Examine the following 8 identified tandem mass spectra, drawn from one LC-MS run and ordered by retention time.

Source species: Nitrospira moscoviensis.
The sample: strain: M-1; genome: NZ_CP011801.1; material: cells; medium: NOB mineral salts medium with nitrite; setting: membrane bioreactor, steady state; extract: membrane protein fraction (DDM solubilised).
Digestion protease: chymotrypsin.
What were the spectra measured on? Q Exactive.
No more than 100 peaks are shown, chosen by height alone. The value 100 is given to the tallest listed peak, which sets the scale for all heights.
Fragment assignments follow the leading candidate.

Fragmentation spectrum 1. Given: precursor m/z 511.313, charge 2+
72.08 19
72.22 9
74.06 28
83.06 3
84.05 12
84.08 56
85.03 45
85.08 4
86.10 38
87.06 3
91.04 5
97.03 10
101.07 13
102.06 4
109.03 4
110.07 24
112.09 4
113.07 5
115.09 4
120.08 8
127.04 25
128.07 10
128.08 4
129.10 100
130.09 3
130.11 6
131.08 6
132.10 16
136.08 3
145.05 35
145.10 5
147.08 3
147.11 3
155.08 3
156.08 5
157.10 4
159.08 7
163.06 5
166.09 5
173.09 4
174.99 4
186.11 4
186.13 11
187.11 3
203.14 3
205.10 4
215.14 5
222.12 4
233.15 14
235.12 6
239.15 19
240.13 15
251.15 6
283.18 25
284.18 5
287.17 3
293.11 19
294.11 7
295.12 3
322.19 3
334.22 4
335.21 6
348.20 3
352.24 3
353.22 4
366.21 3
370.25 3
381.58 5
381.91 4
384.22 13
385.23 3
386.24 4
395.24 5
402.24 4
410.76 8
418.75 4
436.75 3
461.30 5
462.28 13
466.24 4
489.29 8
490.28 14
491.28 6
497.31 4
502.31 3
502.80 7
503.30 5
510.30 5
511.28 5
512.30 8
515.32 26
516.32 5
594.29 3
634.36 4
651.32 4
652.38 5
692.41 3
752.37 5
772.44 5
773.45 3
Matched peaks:
y1 +L 132.10
y2 +T 233.15
y5 +PGK 515.32
y6 +H 652.38
b3 +QKI 370.25
b7^2 395.24
y2-18 215.14
y5-18 497.31
y6-18 634.36
b2-18 239.15
b2-17 240.13
b3-18 352.24
b3-17 353.22
b4-18 489.29
b4-17 490.28
b6-18^2 322.19
b7-17 772.44
b7-18^2 386.24
b8-18^2 436.75
a1 101.07
precursor-18^2 502.31
precursor-17^2 502.80
int PGK 283.18
int GKT 287.17
int IHP 348.20
int PGKT 384.22
immonium T 74.06
immonium Q-17 84.05
immonium K-17 84.08
immonium L/I 86.10
immonium H 110.07
immonium K-17+i 85.08
int PGK+i 284.18
int PGKT+i 385.23
b4-17+i 491.28
precursor-17^2+i 503.30
y5+i 516.32
b7-17+i 773.45
Best match: QKIHPGKTL (99%)
Modifications: none; Bonds covered: 4 of 8; Species: Nitrospira moscoviensis

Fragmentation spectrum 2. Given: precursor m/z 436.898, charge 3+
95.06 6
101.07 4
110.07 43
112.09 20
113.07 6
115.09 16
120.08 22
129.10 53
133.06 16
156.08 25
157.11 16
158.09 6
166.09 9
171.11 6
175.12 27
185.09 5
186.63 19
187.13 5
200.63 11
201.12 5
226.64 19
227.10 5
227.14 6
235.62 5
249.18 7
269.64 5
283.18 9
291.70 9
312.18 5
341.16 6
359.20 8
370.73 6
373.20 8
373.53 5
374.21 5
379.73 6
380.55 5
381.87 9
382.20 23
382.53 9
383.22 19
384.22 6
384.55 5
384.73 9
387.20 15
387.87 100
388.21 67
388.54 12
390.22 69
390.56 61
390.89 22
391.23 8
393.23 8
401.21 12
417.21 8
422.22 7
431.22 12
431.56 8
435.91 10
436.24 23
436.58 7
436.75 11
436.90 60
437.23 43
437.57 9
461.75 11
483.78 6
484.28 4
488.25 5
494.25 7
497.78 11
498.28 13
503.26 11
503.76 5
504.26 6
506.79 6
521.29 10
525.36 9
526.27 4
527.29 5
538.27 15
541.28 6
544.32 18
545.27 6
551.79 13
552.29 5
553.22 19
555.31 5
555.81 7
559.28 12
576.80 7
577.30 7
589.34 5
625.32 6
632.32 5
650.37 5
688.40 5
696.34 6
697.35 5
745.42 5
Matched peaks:
y1 +F 166.09
y3 +AR 393.23
y4 +Q 521.29
y8^2 461.75
y9^2 +E 526.27
y10^2 +T 576.80
b3 +RTE 387.20
b4 +T 488.25
b5 +G 545.27
b9^2 494.25
b4-18^2 235.62
a3 359.20
precursor-17^3 431.22
precursor^3 436.90
immonium Q 101.07
immonium R-17 112.09
immonium F 120.08
precursor-17^3+i 431.56
precursor^3+i 437.23
y10^2+i 577.30
Best match: RTETGSRQARF (90%)
Modifications: none; Bonds covered: 9 of 10; Species: Nitrospira moscoviensis

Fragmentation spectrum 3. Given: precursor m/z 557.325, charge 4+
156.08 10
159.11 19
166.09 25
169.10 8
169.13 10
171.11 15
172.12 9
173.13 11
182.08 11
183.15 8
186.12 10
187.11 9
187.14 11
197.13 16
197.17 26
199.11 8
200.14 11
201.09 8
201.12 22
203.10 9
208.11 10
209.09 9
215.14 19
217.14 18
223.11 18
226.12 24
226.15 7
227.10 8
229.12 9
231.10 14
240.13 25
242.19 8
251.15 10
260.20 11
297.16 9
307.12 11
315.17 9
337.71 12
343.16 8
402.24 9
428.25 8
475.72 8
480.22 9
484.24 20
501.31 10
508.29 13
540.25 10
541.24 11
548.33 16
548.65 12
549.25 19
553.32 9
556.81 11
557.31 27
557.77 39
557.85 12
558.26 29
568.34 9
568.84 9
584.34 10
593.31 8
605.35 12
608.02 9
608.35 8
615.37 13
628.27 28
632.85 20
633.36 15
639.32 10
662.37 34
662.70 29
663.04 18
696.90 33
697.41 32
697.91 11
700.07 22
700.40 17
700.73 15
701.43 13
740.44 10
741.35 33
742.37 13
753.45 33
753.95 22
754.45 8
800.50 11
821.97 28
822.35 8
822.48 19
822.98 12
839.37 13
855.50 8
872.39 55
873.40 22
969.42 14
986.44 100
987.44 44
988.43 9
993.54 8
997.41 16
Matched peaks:
y1 +Y 182.08
y4 +GIR 508.29
y9^2 568.34
y10^2 +E 632.85
y11^2 +K 696.90
y12^2 +L 753.45
y13^2 +H 821.97
y13^3 548.33
y17^3 662.37
y18^3 +I 700.07
b2 +KI 242.19
b6 584.34
b11^3 402.24
b4-17^2 199.11
int IGDG 343.16
y13^3+i 548.65
y10^2+i 633.36
y17^3+i 662.70
y17^3+2i 663.04
y11^2+i 697.41
y11^2+2i 697.91
y18^3+i 700.40
y18^3+2i 700.73
y12^2+i 753.95
y13^2+i 822.48
y13^2+2i 822.98
Best match: KIGDGIHLKEITKREGIRY (99%)
Modifications: none; Bonds covered: 10 of 18; Species: Nitrospira moscoviensis

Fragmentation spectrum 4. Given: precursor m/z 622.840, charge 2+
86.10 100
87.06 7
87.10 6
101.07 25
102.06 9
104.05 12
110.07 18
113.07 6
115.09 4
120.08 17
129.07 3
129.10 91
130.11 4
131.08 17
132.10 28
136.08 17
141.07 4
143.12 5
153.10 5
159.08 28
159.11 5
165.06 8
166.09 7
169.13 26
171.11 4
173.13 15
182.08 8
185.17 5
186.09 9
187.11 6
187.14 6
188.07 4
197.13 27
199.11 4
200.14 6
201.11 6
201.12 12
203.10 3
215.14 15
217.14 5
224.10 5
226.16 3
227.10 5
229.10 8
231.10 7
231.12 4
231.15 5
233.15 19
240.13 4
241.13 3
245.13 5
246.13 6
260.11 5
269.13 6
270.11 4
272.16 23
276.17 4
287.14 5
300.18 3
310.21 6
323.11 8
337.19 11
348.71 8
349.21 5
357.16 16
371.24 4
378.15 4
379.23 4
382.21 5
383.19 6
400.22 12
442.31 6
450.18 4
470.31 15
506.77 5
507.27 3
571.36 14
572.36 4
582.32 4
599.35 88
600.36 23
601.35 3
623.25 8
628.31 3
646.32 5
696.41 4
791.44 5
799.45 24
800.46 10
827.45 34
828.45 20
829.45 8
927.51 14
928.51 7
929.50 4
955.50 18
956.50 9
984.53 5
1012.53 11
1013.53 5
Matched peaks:
y1 +L 132.10
y2 +T 233.15
y6 646.32
b3 +RLT 371.24
b4 +V 470.31
b5 +E 599.35
b5^2 300.18
b6 +P 696.41
b6^2 348.71
b7 +M 827.45
b8 +Q 955.50
b9 +G 1012.53
b9^2 506.77
y2-18 215.14
y3-18 272.16
y4-18 400.22
y6-18 628.31
b5-17 582.32
a4 442.31
a5 571.36
a7 799.45
a8 927.51
a9 984.53
int QGT-18 269.13
int QGT 287.14
int PMQ 357.16
immonium L/I 86.10
immonium Q 101.07
immonium E 102.06
immonium M 104.05
immonium L/I+i 87.10
b6^2+i 349.21
b9^2+i 507.27
a5+i 572.36
b5+i 600.36
a7+i 800.46
b7+i 828.45
b7+2i 829.45
a8+i 928.51
b8+i 956.50
b9+i 1013.53
Best match: RLTVEPMQGTL (99%)
Modifications: none; Bonds covered: 8 of 10; Species: Nitrospira moscoviensis

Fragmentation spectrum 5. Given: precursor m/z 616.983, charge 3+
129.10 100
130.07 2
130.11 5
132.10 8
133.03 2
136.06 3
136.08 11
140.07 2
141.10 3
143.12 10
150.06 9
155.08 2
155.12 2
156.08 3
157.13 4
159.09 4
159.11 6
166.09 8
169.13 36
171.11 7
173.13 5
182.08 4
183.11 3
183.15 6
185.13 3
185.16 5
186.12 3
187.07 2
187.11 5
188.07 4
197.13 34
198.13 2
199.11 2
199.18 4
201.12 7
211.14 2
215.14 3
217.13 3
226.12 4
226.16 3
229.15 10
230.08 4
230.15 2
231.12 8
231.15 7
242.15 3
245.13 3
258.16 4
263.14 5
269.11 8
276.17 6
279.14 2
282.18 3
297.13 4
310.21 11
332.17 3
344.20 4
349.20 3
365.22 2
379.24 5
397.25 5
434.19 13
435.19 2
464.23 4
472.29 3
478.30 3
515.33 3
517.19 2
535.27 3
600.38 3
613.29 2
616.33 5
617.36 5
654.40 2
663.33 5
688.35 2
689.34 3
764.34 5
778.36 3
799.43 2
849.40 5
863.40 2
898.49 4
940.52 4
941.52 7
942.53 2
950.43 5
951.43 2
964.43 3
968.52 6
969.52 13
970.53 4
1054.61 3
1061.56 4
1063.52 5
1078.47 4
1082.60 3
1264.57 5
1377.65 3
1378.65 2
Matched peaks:
y1 +F 166.09
y2 +M 297.13
y3 +H 434.19
y5 +TK 663.33
y5^2 332.17
y6 +D 778.36
y7 +A 849.40
y8 +D 964.43
y9 +N 1078.47
y11 +SV 1264.57
y12 +I 1377.65
y12^2 689.34
b2 +KF 276.17
b4 +PV 472.29
b2-18 258.16
b6-18 654.40
y3+i 435.19
y12+i 1378.65
Best match: KFPVISVNDADTKHMF (90%)
Modifications: none; Bonds covered: 11 of 15; Species: Nitrospira moscoviensis

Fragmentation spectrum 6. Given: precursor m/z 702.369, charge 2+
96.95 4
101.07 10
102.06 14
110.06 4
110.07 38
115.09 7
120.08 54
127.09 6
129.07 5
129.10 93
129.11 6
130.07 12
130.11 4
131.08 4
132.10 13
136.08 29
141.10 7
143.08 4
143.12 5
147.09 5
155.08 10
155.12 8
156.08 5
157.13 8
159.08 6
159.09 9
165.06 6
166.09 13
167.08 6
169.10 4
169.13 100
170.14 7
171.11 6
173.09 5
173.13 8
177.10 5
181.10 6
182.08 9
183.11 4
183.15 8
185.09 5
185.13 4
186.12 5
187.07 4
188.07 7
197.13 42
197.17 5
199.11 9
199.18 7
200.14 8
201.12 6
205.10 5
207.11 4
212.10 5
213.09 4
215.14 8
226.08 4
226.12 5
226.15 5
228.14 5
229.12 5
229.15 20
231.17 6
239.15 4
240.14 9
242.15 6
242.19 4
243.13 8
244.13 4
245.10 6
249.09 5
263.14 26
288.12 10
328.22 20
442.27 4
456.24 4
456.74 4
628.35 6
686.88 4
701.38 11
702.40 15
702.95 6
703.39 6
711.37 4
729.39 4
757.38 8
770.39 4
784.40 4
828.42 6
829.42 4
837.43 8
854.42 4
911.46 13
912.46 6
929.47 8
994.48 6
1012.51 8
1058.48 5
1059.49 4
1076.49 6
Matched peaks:
y1 +L 132.10
y2 +V 231.17
y3 +P 328.22
b2 +KI 242.19
b5 +EWA 628.35
b6 +E 757.38
b7 +A 828.42
b8 +T 929.47
b9 +M[+15.9949] 1076.49
b8-18 911.46
b8-18^2 456.24
b9-64 1012.51
b9-17 1059.49
a6 729.39
immonium E 102.06
immonium W 159.09
b8-18^2+i 456.74
b7+i 829.42
b8-18+i 912.46
Best match: KIEWAEATM[+15.9949]PVL (90%)
Modifications: oxidation on M9; Bonds covered: 8 of 11; Species: Nitrospira moscoviensis

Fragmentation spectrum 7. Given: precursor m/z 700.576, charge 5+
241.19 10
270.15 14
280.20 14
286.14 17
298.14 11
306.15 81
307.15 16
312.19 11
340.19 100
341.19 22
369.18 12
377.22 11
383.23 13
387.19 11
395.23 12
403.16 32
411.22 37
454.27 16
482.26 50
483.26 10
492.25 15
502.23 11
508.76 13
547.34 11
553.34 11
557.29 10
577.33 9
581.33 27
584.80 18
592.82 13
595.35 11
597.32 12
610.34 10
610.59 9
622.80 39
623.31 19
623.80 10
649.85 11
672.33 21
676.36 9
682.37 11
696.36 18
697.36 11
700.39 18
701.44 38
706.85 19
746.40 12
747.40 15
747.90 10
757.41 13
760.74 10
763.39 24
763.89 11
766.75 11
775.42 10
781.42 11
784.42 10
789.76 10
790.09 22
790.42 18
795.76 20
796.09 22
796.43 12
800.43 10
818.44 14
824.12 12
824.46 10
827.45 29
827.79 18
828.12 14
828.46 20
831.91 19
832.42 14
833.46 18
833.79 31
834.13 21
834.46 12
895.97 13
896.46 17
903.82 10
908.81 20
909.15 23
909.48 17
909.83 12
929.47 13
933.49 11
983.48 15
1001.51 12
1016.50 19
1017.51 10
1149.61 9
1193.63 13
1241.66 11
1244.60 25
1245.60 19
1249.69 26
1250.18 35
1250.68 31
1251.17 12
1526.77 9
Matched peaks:
y2 +TW 306.15
y9 1001.51
y22^2 1193.63
y22^3 796.09
b7 672.33
b8 +K 800.43
b9 +E 929.47
b10 +S 1016.50
b10^2 508.76
b11^2 +P 557.29
b12 +M 1244.60
b12^2 622.80
b14^2 +PA 706.85
b15^2 +I 763.39
b16^2 +H 831.91
b17^2 +K 895.97
b22^2 1149.61
b22^3 766.75
b23^3 +S 795.76
b24^2 +L 1249.69
b24^3 833.46
b26^3 +PE 908.81
y3-18 403.16
y4-18 502.23
y9-18 983.48
b6-18^2 270.15
int AVD 286.14
int LPE 340.19
int AVDT 387.19
int PPIS 395.23
int PELA 411.22
int PELAA 482.26
int PAIHK 547.34
int PELAAV 581.33
int PPISLS 595.35
y2+i 307.15
int LPE+i 341.19
int PELAA+i 483.26
b12^2+i 623.31
b12^2+2i 623.80
b15^2+i 763.89
b16^2+i 832.42
b24^3+i 833.79
b24^3+2i 834.13
b24^3+3i 834.46
b26^3+i 909.15
b26^3+2i 909.48
b10+i 1017.51
b12+i 1245.60
Best match: GVKGTNDKESPMPAIHKPPISLSLPELAAVDTW (99%)
Modifications: none; Bonds covered: 15 of 32; Species: Nitrospira moscoviensis

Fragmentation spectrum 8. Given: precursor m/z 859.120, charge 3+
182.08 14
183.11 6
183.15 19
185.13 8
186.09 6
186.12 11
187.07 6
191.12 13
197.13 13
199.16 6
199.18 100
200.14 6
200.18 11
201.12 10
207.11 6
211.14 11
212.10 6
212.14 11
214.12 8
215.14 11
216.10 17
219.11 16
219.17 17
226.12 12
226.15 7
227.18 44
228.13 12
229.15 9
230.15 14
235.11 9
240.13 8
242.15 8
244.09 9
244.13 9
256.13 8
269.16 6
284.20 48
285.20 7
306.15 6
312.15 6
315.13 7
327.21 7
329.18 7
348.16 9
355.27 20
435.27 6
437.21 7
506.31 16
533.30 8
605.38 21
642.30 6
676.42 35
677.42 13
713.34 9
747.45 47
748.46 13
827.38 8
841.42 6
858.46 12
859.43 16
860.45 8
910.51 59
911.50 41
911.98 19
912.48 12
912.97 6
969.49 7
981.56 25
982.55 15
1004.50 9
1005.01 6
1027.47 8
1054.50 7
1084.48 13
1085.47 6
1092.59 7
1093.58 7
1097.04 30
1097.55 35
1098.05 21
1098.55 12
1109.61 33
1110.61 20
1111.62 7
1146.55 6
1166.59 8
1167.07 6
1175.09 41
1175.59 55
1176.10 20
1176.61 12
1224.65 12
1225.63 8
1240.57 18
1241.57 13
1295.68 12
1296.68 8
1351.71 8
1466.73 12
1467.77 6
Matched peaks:
y3 +RIF 435.27
y4 +A 506.31
y5 +V 605.38
y6 +A 676.42
y7 +A 747.45
y8 +Y 910.51
y9 +A 981.56
y10 +Q 1109.61
y11 +D 1224.65
y12 +A 1295.68
y19^2 1004.50
y21^2 +GQ 1097.04
y23^2 +GV 1175.09
b2 +LI 227.18
b3 +G 284.20
b14 1351.71
b15 +D 1466.73
y10-17 1092.59
y23-17^2 1166.59
a2 199.18
int GQ 186.09
int AD 187.07
int AY-28 207.11
int GVG 214.12
int DQ-28 216.10
int AY 235.11
int AAV 242.15
int DQ 244.09
int AYA 306.15
int QAD 315.13
int IGVG 327.21
a2+i 200.18
b3+i 285.20
y6+i 677.42
y7+i 748.46
y21^2+i 1097.55
y21^2+2i 1098.05
y21^2+3i 1098.55
y10+i 1110.61
y10+2i 1111.62
y23^2+i 1175.59
y23^2+2i 1176.10
y12+i 1296.68
Best match: LIGVGQADNRNAAADQAYAAVARIF (99%)
Modifications: none; Bonds covered: 14 of 24; Species: Nitrospira moscoviensis